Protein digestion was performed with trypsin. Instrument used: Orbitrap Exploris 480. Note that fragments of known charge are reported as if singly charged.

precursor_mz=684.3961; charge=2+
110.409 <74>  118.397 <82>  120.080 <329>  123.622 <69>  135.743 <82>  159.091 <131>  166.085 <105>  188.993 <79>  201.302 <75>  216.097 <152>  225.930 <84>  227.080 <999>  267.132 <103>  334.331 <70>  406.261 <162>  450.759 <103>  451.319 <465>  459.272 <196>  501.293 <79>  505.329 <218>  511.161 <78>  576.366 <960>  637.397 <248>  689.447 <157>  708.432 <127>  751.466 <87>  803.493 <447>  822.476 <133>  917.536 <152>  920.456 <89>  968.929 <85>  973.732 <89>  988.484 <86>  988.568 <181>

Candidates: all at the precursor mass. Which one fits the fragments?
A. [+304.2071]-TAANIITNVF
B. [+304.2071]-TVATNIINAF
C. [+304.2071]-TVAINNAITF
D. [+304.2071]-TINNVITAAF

C, peptide [+304.2071]-TVAINNAITF. The b and y ion matches total 2 for A, 4 for B, 9 for C and 2 for D.

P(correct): 99%
Fragment matches: 120.080 immonium F, 166.085 y1, 267.132 y2, 406.261 b1, 505.329 b2, 576.366 b3, 689.447 b4, 803.493 b5, 917.536 b6, 988.568 b7